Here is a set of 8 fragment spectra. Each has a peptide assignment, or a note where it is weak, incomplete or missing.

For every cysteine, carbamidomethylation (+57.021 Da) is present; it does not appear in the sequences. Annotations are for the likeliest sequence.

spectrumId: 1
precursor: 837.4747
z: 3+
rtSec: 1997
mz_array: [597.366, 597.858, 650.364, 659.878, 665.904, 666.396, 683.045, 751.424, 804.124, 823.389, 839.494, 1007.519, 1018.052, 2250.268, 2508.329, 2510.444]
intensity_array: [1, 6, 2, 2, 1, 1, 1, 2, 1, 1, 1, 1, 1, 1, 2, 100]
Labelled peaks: {"y11^2+": 597.366, "b11-H2O^2+": 650.364, "y15-NH3^2+": 839.494, "y18^2+": 1018.052, "y20": 2250.268}
Ranked matches:
1) FISKPNEVHKHPPAVYLLPPAR 0.60
2) none of these 0.40
Precursor neutral mass: 2509.402 Da

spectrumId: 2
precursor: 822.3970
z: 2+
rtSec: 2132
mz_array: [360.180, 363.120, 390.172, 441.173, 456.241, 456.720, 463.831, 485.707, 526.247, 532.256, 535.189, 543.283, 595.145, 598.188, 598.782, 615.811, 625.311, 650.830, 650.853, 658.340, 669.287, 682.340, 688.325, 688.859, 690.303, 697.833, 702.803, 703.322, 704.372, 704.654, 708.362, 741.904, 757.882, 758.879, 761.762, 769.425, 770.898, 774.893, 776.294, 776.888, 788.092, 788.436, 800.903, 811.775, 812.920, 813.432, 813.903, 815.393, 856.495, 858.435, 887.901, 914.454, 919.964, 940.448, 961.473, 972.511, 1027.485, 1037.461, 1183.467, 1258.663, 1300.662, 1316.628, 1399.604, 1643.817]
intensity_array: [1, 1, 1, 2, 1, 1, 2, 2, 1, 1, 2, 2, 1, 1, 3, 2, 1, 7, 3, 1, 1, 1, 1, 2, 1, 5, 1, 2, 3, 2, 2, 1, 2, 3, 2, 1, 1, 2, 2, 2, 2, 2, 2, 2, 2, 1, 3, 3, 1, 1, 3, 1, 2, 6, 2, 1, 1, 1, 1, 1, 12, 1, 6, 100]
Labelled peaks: {"y11^2+": 650.830, "y6": 704.372, "y12^2+": 708.362, "y13^2+": 757.882, "precursor-NH3^2+": 813.903, "b8": 940.448, "b9": 1027.485, "y11": 1300.662}
Ranked matches:
1) EVDPLRDDSPPEFK 0.90
Modifications: none
Chemical formula: C72H110N18O26
Precursor neutral mass: 1642.779 Da
Stretches of unproven order: P4-D8, P10-K14

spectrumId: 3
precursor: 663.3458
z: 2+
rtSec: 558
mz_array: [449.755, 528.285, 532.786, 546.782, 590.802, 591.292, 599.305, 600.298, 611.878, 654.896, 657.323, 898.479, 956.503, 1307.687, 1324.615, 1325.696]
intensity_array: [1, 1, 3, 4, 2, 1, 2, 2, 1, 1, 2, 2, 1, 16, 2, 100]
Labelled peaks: {"b4": 528.285, "b9^2+": 546.782, "b5": 657.323, "b7": 898.479}
Ranked matches:
1) LREEELQGHSK 0.90
Modifications: none
Chemical formula: C55H92N18O20
Precursor neutral mass: 1324.677 Da
Stretches of unproven order: L1-E4, L6-Q7, G8-H9, S10-K11

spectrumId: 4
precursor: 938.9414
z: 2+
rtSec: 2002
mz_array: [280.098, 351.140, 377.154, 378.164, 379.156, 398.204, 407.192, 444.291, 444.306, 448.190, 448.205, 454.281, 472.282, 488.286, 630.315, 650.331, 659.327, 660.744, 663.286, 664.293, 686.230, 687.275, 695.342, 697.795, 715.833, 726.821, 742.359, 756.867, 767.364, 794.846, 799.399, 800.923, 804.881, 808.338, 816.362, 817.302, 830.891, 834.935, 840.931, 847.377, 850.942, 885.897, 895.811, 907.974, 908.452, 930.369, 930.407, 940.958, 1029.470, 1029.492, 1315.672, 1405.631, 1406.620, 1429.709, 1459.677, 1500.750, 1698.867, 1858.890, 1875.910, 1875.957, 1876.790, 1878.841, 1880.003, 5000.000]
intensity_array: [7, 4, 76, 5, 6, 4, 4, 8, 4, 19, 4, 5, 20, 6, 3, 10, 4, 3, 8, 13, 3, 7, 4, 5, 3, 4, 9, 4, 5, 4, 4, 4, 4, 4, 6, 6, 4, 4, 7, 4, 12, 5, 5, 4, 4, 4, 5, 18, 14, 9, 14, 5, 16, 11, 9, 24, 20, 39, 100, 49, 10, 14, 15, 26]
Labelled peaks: {"y2": 280.098, "y3": 377.154, "y4": 448.190, "b5": 472.282, "y6": 663.286, "b14-NH3^2+": 742.359, "y14-NH3^2+": 794.846, "b15^2+": 799.399, "b16-H2O^2+": 840.931, "b12": 1315.672, "y12": 1405.631, "b13": 1429.709, "b14": 1500.750, "b16": 1698.867}
Ranked matches:
1) LASSLPKECDLTNAPTC 0.90
Modifications: only the fixed ones
Chemical formula: C77H129N21O29S2
Precursor neutral mass: 1875.868 Da
Stretches of unproven order: L1-L5, P6-L11

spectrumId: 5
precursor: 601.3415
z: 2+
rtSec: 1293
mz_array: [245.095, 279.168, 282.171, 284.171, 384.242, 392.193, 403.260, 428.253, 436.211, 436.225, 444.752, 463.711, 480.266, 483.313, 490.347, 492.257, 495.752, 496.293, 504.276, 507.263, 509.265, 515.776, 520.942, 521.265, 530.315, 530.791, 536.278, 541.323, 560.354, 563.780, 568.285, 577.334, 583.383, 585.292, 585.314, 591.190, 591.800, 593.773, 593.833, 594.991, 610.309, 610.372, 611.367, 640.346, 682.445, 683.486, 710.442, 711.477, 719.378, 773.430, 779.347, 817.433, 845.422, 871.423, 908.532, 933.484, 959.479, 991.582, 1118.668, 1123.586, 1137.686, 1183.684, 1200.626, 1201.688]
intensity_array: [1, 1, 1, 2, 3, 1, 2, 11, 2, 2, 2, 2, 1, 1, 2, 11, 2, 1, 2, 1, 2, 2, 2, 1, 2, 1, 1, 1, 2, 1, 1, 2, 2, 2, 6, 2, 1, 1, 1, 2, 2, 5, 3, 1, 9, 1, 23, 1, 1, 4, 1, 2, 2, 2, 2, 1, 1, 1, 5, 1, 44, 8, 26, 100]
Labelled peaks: {"b3": 384.242, "b4": 483.313, "y4": 492.257, "b5": 611.367, "a6": 682.445, "b6": 710.442, "y6": 719.378, "b9-CH4SO": 991.582, "precursor": 1201.688}
Ranked matches:
1) RNIVQVPM[Oxidation]TK 0.90
Modifications: oxidation on M8
Chemical formula: C51H92N16O15S
Precursor neutral mass: 1200.668 Da
Stretches of unproven order: R1-I3, P7-K10

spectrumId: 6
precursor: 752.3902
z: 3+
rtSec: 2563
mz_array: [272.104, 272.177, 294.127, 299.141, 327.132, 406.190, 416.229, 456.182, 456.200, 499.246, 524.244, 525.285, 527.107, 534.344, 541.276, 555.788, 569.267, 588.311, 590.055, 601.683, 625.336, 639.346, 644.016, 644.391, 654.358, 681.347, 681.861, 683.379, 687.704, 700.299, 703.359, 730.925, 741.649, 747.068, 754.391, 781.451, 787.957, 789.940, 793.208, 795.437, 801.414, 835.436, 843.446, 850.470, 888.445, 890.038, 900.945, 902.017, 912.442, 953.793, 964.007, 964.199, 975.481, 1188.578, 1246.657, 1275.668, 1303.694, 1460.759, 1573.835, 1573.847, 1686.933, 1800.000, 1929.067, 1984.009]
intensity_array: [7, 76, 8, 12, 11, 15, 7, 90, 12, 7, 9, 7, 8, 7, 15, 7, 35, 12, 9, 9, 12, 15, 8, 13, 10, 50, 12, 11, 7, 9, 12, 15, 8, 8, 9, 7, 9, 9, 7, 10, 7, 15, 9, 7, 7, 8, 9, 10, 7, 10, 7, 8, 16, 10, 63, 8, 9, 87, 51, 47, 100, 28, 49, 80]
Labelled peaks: {"y2": 272.177, "a2": 299.141, "b2": 327.132, "b3": 456.182, "a4": 541.276, "b4": 569.267, "y5-H2O": 639.346, "y12^2+": 681.347, "b6": 795.437, "y15-NH3^2+": 835.436, "y11": 1246.657, "y13": 1460.759, "y14": 1573.835, "y15": 1686.933, "y16": 1800.000, "y17": 1929.067, "b17": 1984.009}
Ranked matches:
1) YYEIILVDPAHNAVRNDPR 0.90
Modifications: none
Chemical formula: C101H155N29O30
Precursor neutral mass: 2254.149 Da
Stretches of unproven order: P9-D17, P18-R19

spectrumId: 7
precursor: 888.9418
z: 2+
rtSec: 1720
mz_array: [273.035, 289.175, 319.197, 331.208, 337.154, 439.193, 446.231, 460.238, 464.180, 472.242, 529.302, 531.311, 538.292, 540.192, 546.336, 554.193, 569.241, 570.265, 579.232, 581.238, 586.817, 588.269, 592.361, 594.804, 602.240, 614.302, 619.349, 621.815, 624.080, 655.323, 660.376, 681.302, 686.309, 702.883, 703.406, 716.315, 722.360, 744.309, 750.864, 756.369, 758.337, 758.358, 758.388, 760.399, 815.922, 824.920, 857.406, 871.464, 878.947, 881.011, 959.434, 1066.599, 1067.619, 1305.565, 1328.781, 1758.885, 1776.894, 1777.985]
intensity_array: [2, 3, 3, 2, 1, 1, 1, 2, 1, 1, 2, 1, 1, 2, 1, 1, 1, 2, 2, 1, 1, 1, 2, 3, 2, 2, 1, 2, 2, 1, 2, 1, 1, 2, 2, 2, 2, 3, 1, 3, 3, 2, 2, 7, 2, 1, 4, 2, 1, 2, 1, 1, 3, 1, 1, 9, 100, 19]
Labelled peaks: {"y3": 319.197, "y13^2+": 702.883, "b7": 744.309, "y14^2+": 760.399}
Ranked matches:
1) AADDSHFLTGSLDKTAK 0.90
Modifications: none
Chemical formula: C76H121N21O28
Precursor neutral mass: 1775.869 Da
Stretches of unproven order: A1-D3, S5-F7, L8-K14, T15-K17

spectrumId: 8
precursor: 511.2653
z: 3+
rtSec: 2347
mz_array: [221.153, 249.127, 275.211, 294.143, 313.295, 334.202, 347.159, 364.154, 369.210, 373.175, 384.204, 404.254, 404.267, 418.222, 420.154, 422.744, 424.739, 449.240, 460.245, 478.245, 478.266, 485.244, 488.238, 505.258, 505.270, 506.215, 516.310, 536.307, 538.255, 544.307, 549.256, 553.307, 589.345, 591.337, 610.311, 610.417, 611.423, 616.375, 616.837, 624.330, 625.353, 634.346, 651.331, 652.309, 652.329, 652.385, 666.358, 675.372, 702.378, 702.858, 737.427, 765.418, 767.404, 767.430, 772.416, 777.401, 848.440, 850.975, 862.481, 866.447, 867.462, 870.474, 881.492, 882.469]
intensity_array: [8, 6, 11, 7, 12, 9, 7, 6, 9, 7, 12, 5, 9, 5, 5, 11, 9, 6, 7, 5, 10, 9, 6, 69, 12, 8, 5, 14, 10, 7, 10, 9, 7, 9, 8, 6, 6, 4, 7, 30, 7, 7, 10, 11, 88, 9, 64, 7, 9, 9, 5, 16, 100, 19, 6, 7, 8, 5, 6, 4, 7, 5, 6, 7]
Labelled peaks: {"internal TF": 249.127, "y2": 275.211, "internal TFD": 364.154, "internal DEK": 373.175, "y6^2+": 384.204, "y3": 404.254, "internal RGFG": 418.222, "b5-NH3": 488.238, "b5": 505.258, "precursor-H2O^3+": 505.270, "a6": 624.330, "b6": 652.329, "y5": 666.358, "b7": 765.418, "y6": 767.404, "b8-H2O": 848.440, "y7-H2O": 862.481, "b8": 866.447}
Ranked matches:
1) SRGFGFITFDEKK 0.99
Modifications: none
Chemical formula: C71H106N18O20
Precursor neutral mass: 1530.774 Da
Stretches of unproven order: S1-G5, F9-D10

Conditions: Sample species: Arabidopsis thaliana. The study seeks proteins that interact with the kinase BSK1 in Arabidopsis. Seedling proteins extracted in sucrose/Tris buffer, anti-GFP magnetic bead immunoprecipitation, DTT reduction, iodoacetamide alkylation, trypsin digestion; Easy-nLC 1200 coupled to timsTOF Pro LC-MS/MS. Recorded for this sample: material: seedlings; time: 10 days; extract: anti-GFP immunoprecipitation. The protein sample was treated with trypsin for digestion. The peptide ions were fragmented by CID; the mass spectrometer was timsTOF Pro.